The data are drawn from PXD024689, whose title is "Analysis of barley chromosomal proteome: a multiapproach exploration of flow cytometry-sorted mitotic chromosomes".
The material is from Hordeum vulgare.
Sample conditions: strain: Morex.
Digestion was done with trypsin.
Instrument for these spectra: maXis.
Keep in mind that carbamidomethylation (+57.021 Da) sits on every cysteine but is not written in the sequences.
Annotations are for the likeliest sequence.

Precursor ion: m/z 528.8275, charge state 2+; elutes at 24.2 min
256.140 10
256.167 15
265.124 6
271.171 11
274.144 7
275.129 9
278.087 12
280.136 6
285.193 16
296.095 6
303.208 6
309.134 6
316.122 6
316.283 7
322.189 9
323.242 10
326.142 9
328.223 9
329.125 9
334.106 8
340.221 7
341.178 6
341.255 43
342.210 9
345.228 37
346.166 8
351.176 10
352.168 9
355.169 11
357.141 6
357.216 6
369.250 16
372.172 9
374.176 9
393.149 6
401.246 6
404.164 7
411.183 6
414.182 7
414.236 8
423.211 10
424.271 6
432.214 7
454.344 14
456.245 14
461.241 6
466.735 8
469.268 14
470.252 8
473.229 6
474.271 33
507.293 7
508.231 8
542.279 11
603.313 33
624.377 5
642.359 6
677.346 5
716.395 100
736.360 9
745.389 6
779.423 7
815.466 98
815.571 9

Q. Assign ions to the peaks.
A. b3-H2O (323.242) | b3 (341.255) | y3 (345.228) | b4 (454.344) | y4 (474.271) | y5 (603.313) | y6 (716.395) | y7 (815.466)

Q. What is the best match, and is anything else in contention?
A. LKVLEEGLR (99%)

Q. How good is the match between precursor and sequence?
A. theoretical_mz=528.8242; error=+6.2 ppm.

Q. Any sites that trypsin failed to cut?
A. Yes, 1: after K2.